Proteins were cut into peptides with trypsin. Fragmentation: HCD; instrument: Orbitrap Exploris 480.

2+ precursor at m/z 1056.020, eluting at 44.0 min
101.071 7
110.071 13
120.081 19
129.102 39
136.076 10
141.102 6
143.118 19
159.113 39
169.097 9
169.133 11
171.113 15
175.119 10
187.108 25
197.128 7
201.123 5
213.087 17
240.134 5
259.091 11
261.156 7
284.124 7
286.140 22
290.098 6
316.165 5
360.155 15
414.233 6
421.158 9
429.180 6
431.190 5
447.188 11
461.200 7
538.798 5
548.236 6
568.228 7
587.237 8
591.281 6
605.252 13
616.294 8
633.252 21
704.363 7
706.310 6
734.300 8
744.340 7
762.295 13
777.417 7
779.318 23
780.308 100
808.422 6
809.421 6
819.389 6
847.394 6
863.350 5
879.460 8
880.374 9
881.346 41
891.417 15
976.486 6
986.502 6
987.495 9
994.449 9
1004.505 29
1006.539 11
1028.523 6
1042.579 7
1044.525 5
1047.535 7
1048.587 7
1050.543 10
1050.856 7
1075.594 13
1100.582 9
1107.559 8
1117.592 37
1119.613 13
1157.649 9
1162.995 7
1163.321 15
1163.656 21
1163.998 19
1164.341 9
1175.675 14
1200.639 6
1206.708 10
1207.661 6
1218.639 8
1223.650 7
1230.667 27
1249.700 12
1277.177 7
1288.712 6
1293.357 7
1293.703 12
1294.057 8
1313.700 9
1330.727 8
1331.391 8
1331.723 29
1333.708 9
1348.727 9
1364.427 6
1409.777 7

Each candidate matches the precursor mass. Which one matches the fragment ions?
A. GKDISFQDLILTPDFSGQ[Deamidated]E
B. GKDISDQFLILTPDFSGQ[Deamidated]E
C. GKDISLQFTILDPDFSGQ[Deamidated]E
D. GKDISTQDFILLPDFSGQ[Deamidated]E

B, i.e. GKDISDQFLILTPDFSGQ[Deamidated]E.

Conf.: 95%
Assignments: 101.07 [Imm-Q]; 120.08 [Imm-F]; 169.10 [b2-NH3]; 259.09 [y2-H2O]; 284.12 [b3-NH3]; 360.16 [int. PDF]; 414.23 [b4]; 421.16 [y4]; 447.19 [int. PDFS]; 461.20 [int. TPDF]; 568.23 [y5]; 616.29 [b6]; 633.25 [int. PDFSGQ[Deamidated]]; 744.34 [b7]; 762.30 [y7-H2O]; 780.31 [y7]; 863.35 [y8-H2O]; 881.35 [y8]; 891.42 [b8]; 986.50 [b9-H2O]; 987.50 [b9-NH3]; 994.45 [y9]; 1004.51 [b9]; 1100.58 [b10-NH3]; 1117.59 [b10]; 1230.67 [b11]; 1313.70 [b12-H2O]; 1331.72 [b12]